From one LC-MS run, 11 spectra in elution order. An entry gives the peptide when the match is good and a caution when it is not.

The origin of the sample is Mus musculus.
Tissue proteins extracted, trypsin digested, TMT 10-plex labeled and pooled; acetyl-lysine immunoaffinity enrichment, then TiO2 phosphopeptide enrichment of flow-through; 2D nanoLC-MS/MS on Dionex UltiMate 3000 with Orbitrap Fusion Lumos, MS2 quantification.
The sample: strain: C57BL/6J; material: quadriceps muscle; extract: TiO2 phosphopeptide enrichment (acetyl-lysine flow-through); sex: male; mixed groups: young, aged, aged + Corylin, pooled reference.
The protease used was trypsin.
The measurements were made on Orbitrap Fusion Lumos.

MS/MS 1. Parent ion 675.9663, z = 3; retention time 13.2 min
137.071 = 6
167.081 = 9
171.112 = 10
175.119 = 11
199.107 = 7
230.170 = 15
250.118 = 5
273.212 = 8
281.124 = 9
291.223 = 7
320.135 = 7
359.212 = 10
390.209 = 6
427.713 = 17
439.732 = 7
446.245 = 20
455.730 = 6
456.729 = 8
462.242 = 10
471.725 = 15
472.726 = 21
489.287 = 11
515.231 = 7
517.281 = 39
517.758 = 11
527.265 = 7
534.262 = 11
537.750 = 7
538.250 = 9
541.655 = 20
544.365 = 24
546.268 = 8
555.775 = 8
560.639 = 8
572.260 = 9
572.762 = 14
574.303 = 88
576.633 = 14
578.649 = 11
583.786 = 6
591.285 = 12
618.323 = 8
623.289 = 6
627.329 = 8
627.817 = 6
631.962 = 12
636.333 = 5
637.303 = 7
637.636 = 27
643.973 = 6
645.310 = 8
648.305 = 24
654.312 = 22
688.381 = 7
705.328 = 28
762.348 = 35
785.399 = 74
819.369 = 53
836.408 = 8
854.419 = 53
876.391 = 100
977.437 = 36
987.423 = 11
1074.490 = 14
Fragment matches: 175.119 y1+ +R, 390.209 y4+ +GGT, 534.262 y6+ +GS, 591.285 y7+ +G, 648.305 y8+ +G, 705.328 y9+ +G, 762.348 y10+ +G, 819.369 y11+ +G, 876.391 y12+ +G, 977.437 y13+ +T, 1074.490 y14+ +P, 537.750 y14++, 359.212 b1+ +(+229.16)-Q(+0.98), 572.260 y15-H2O++, 854.419 b7-H3PO4+, 230.170 whole tag
Sequence: (+229.16)-Q(+0.98)S(+79.97)AGPNSPTGGGGGGGSGGTR (fairly high) or (+229.16)-QS(+79.97)AGPN(+0.98)SPTGGGGGGGSGGTR (very low)

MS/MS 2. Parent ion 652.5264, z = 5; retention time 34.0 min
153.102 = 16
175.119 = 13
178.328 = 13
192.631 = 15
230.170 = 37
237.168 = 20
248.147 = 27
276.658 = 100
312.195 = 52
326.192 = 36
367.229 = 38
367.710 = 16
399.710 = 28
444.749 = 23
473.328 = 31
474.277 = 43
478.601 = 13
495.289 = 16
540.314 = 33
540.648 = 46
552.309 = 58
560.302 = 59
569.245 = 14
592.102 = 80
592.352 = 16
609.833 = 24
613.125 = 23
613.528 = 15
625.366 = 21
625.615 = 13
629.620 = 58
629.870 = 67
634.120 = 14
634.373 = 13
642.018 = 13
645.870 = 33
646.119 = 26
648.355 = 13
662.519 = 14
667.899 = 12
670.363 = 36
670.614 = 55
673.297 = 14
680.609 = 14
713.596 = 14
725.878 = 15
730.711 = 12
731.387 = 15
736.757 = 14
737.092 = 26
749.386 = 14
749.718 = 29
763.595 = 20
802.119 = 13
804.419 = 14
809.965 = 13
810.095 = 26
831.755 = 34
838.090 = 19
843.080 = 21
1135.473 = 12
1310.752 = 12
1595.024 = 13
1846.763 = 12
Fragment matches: 175.119 y1+ +R, 474.277 y6++, 560.302 y8++ +GD, 609.833 y9++ +V, 367.229 b1+ +(+229.16)-H, 495.289 b2+ +Q, 248.147 b2++, 552.309 b3+ +G, 276.658 b3++, 326.192 b4++ +V, 230.170 whole tag
Sequence: (+229.16)-HQGVMVGMGQK(+229.16)DC(+45.99)YVGDEAQSK(+229.16)R isolated at M+2 (low) or (+229.16)-HQGVMVGMGQ(+0.98)K(+229.16)DC(+45.99)YVGDEAQSK(+229.16)R isolated at M+1 (very low)
Deamidation and a 13C precursor both add about 1 Da.

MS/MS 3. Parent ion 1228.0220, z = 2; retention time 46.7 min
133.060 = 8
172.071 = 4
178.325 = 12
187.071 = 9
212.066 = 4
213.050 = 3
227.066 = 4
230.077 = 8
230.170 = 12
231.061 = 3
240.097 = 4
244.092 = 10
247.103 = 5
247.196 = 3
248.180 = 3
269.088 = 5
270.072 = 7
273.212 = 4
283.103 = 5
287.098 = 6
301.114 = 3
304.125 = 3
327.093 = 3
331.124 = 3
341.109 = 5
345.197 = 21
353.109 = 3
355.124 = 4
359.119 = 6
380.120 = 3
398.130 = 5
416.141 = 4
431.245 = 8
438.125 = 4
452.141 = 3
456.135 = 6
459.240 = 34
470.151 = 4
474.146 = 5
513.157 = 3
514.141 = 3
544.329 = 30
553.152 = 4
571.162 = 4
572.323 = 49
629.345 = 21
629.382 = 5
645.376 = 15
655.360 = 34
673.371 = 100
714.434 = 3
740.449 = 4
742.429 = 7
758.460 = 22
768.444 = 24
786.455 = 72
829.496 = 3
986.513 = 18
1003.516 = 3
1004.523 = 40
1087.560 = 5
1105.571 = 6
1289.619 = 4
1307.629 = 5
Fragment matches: 133.060 y1+ +N, 247.103 y2+ +N, 304.125 y3+ +G, 345.197 b1+ +(+229.16)-D, 459.240 b2+ +N, 572.323 b3+ +L, 673.371 b4+ +T, 786.455 b5+ +L, 1004.523 b6+ +W(+31.99), 1105.571 b7+ +T, 1307.629 b9+ +SD, 230.077 y2-NH3+, 287.098 y3-NH3+, 416.141 y4-NH3+, 655.360 b4-H2O+, 768.444 b5-H2O+, 986.513 b6-H2O+, 1087.560 b7-H2O+, 1289.619 b9-H2O+, 431.245 a2+, 544.329 a3+, 645.376 a4+, 758.460 a5+, 172.071 internal-GN, 187.071 internal-GE, 231.061 internal-DD, 244.092 internal-DQ, 283.103 internal-EGN-H2O, 301.114 internal-EGN, 331.124 internal-SDQ, 359.119 internal-QDD, 474.146 internal-QDDD, 230.170 whole tag
Sequence: (+229.16)-DNLTLW(+31.99)TSDQQDDDGGEGNN (fairly high)

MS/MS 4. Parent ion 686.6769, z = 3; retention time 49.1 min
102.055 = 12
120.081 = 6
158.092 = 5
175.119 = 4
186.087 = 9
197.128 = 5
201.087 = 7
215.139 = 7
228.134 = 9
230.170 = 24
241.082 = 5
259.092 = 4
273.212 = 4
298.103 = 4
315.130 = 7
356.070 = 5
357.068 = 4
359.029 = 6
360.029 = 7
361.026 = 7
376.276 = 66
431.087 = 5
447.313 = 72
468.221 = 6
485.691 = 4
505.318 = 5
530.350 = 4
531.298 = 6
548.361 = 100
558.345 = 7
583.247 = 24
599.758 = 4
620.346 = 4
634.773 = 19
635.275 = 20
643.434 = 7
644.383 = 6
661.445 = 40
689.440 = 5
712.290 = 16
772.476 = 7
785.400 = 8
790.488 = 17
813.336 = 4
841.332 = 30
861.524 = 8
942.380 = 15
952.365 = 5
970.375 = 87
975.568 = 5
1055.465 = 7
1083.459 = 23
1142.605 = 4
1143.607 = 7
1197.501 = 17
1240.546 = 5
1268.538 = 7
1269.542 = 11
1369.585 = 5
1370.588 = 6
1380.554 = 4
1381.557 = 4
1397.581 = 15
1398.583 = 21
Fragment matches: 376.276 y1+ +K(+229.16), 447.313 y2+ +A, 548.361 y3+ +T, 661.445 y4+ +L, 790.488 y5+ +E, 861.524 y6+ +A, 975.568 y7+ +N, 1268.538 b9+, 1397.581 b10+ +E, 530.350 y3-H2O+, 643.434 y4-H2O+, 772.476 y5-H2O+, 1380.554 b10-NH3+, 273.212 a1+, 158.092 internal-NA-CO, 186.087 internal-NA, 197.128 internal-LT-H2O, 201.087 internal-AE, 215.139 internal-LT, 228.134 internal-IN, 241.082 internal-EE-H2O, 259.092 internal-EE, 315.130 internal-NAE, 102.055 imm(E), 230.170 whole tag, 1269.542 b9+ M+1, 1381.557 b10-NH3+ M+1, 1398.583 b10+ M+1
Sequence: (+229.16)-AEDEEEINAELTAK(+229.16) plus a potassium ion in place of a proton (+37.956 Da), site not determined (fairly high)

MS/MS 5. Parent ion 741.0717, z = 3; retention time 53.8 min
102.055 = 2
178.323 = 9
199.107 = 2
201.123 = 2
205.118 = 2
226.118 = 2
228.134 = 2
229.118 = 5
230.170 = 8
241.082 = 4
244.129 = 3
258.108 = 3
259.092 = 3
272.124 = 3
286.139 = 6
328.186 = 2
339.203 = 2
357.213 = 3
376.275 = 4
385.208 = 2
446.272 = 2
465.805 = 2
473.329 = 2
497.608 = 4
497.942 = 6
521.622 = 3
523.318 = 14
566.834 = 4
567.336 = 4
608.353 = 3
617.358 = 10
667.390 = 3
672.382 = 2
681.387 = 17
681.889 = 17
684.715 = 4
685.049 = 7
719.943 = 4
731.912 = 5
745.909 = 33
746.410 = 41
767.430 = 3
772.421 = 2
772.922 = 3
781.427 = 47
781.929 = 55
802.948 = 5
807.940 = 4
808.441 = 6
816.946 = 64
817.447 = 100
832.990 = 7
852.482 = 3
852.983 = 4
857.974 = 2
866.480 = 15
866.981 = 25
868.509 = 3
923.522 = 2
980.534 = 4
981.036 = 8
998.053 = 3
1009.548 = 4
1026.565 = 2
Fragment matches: 205.118 y2+ +VS, 465.805 b4++, 523.318 b5++ +D, 566.834 b6++ +S, 617.358 b7++ +T, 681.387 b8++ +Q, 745.909 b9++ +E, 781.427 b10++ +A, 816.946 b11++ +A, 866.480 b12++ +V, 980.534 b14++ +LN(+0.98), 244.129 y3-H2O+, 608.353 b7-H2O++, 672.382 b8-H2O++, 772.421 b10-H2O++, 807.940 b11-H2O++, 857.974 b12-NH3++, 272.124 internal-EAA, 286.139 internal-LN(+0.98)G, 328.186 internal-VLN(+0.98), 385.208 internal-VLN(+0.98)G, 102.055 imm(E), 230.170 whole tag, 567.336 b6++ M+1, 681.889 b8++ M+1, 746.410 b9++ M+1, 772.922 b10-H2O++ M+1, 781.929 b10++ M+1, 808.441 b11-H2O++ M+1, 817.447 b11++ M+1, 866.981 b12++ M+1, 981.036 b14++ M+1
Sequence: (+229.16)-TLK(+229.16)EDSTQEAAVLN(+0.98)GVS (fairly high)

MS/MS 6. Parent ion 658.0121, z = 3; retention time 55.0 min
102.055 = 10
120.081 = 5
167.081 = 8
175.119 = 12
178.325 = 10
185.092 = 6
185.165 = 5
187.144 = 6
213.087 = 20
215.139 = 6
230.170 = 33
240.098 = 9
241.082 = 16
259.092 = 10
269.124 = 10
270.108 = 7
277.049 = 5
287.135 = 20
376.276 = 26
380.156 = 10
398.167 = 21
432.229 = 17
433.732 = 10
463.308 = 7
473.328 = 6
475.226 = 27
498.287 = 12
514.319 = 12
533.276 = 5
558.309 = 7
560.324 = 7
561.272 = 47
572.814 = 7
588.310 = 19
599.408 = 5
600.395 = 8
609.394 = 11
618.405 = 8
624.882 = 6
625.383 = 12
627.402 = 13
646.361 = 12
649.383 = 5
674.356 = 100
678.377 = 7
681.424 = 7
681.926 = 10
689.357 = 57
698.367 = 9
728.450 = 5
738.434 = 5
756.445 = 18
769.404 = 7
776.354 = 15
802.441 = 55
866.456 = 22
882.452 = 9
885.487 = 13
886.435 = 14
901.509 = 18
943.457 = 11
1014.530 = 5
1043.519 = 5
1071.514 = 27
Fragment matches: 175.119 y1+ +R, 475.226 y4+ +GNE, 588.310 y5+ +I, 689.357 y6+ +T, 802.441 y7+ +I, 901.509 y8+ +V, 287.135 y2-NH3+, 380.156 internal-PD(-18.01)GQ, 102.055 imm(E), 230.170 whole tag
Sequence: (+229.16)-GYELPD(-18.01)GQVITIGNER (low) or (+229.16)-GYE(-18.01)LPDGQVITIGNER (very low)
Positional isomers that this scan does not fully resolve.

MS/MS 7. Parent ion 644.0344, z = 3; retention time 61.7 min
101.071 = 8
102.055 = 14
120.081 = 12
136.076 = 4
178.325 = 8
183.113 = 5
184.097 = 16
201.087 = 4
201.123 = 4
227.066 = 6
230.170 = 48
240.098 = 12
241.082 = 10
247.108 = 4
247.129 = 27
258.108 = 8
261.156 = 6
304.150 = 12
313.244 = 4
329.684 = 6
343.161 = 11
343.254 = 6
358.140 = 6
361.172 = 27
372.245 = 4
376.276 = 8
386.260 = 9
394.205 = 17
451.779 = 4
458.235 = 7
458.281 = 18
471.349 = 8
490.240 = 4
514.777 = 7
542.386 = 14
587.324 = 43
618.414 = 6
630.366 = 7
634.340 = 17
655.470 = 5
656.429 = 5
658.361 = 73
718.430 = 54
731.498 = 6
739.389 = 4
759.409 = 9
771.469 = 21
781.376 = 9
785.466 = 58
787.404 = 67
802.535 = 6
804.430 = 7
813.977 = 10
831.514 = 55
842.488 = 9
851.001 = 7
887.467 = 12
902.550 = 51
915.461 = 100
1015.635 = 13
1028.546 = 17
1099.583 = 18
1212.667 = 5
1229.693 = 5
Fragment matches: 376.276 y1+ +K(+229.16), 718.430 y4+ +K(+100.02)GG, 831.514 y5+ +L, 902.550 y6+ +A, 451.779 y6++, 1015.635 y7+ +L, 343.254 b1+ +(+229.16)-L, 458.281 b2+ +D, 587.324 b3+ +E, 658.361 b4+ +A, 787.404 b5+ +E, 915.461 b6+ +Q, 1028.546 b7+ +L, 1099.583 b8+ +A, 1212.667 b9+ +L, 630.366 a4+, 759.409 a5+, 887.467 a6+, 201.087 internal-EA, 240.098 internal-EQ-H2O, 258.108 internal-EQ, 343.161 internal-K(+100.02)GG, 101.071 imm(Q), 102.055 imm(E), 230.170 whole tag
Sequence: (+229.16)-LDEAEQLALK(+100.02)GGK(+229.16) (low) or (+229.16)-LDEAEQIALK(+100.02)GGK(+229.16) (low)
These differ only by I and L, which have the same mass.

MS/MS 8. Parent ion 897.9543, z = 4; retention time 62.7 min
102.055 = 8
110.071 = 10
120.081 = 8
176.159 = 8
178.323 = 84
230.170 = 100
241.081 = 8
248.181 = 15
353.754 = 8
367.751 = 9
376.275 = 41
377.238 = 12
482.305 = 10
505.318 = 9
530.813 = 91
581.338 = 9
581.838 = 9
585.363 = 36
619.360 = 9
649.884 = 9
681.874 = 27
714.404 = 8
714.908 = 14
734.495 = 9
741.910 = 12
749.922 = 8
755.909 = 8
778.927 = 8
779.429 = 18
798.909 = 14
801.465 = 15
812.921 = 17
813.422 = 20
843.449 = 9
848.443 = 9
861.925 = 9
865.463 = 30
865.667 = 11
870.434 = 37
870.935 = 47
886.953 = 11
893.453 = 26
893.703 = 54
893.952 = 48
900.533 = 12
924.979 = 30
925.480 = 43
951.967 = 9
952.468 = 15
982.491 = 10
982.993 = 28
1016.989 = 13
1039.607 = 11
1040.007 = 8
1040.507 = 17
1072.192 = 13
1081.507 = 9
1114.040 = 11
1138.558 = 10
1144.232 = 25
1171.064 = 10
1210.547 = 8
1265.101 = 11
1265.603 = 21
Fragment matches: none made
Sequence: none found

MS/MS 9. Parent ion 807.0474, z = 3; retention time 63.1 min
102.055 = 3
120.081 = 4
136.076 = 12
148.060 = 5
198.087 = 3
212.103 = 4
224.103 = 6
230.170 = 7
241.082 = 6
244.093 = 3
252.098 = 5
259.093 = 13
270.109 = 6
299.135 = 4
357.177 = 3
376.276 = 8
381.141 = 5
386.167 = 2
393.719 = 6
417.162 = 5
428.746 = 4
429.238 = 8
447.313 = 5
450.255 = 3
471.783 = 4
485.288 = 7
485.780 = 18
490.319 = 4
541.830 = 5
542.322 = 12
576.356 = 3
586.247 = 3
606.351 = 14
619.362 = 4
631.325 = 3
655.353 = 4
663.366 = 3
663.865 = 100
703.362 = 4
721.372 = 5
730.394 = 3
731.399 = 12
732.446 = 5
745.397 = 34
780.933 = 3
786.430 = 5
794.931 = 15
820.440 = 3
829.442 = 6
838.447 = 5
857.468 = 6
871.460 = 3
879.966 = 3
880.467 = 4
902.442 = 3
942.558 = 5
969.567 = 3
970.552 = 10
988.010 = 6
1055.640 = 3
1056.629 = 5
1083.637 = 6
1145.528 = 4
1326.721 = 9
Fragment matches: 148.060 y1+ +E, 786.430 b5+, 393.719 b5++, 857.468 b6+ +A, 429.238 b6++, 970.552 b7+ +L, 485.780 b7++, 1083.637 b8+ +L, 542.322 b8++, 606.351 b9++ +Q, 1326.721 b10+ +D, 663.865 b10++, 745.397 b11++ +Y, 794.931 b12++ +V, 259.093 y2-H2O+, 417.162 y4-H2O+, 655.353 b10-NH3++, 829.442 b13-H3PO4++, 879.966 b14-H3PO4++, 942.558 a7+, 1055.640 a8+, 244.093 internal-QD, 357.177 internal-LQD, 102.055 imm(E), 136.076 imm(Y), 230.170 whole tag, 880.467 b14-H3PO4++ M+1
Sequence: (+229.16)-RAEAQ(+0.98)ALLQDYVS(+79.97)TQSAEE (medium)

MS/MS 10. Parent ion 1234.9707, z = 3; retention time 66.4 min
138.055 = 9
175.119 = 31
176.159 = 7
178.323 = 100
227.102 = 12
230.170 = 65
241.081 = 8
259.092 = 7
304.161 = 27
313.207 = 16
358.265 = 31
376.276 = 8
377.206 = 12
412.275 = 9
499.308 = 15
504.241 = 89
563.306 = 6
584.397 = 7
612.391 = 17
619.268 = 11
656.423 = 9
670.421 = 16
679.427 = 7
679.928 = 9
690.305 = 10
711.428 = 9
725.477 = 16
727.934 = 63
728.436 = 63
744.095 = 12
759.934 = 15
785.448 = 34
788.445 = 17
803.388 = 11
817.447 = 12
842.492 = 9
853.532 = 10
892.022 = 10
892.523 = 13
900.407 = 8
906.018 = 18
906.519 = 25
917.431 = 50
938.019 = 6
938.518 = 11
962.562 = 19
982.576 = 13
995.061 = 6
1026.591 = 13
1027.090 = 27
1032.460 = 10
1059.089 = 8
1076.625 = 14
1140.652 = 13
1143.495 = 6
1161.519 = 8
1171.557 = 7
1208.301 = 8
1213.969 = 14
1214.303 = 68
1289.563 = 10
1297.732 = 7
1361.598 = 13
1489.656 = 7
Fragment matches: 175.119 y1+ +R, 304.161 y2+ +E, 504.241 y4+ +AE, 619.268 y5+ +D, 690.305 y6+ +A, 803.388 y7+ +L, 917.431 y8+ +N, 1032.460 y9+ +D, 1289.563 y11+ +EQ, 377.206 b1+ +(+229.16)-M(+15.99), 563.306 b3+ +VS, 759.934 b9++, 817.447 b10++ +D, 938.019 b12++ +LQ, 900.407 y8-NH3+, 1143.495 y10-NH3+, 412.275 b2-CH4SO+, 499.308 b3-CH4SO+, 612.391 b4-CH4SO+, 725.477 b5-CH4SO+, 853.532 b6-CH4SO+, 982.576 b7-CH4SO+, 230.170 whole tag, 938.518 b12++ M+1
Sequence: (+229.16)-M(+15.99)VSLLQEK(+229.16)N(+0.98)DLQLQVQAEQDNLADAEER (low) or (+229.16)-M(+15.99)VSLLQ(+0.98)EK(+229.16)NDLQLQVQAEQDNLADAEER (very low)
Positional isomers that this scan does not fully resolve.

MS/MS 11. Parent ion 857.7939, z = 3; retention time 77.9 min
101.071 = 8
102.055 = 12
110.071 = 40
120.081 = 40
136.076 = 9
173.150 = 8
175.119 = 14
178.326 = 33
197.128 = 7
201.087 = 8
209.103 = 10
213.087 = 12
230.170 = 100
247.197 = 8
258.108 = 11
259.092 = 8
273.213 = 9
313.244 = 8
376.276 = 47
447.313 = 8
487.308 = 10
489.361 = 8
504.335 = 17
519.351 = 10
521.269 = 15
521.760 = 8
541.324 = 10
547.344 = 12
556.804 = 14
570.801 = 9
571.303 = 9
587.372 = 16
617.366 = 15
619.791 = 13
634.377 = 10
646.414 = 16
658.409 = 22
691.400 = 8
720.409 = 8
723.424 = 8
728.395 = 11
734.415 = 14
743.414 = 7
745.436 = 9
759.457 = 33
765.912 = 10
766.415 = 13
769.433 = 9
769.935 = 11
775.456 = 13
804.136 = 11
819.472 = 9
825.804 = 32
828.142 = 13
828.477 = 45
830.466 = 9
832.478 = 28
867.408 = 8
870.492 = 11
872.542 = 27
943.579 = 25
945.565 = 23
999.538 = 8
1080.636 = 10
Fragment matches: 376.276 y1+ +K(+229.16), 504.335 y2+ +Q, 547.344 b3+ +(+229.16)-FGI, 646.414 b4+ +V, 775.456 b5+ +E, 832.478 b6+ +G, 945.565 b7+ +L, 765.912 b12++, 487.308 y2-NH3+, 587.372 y3-H3PO4+, 658.409 y4-H3PO4+, 759.457 y5-H3PO4+, 872.542 y6-H3PO4+, 943.579 y7-H3PO4+, 1080.636 y8-H3PO4+, 691.400 y11-H3PO4++, 519.351 a3+, 101.071 imm(Q), 102.055 imm(E), 110.071 imm(H), 120.081 imm(F), 230.170 whole tag, 766.415 b12++ M+1
Sequence: (+229.16)-FGIVEGLM(+15.99)TTVHAITAT(+79.97)QK(+229.16) (high)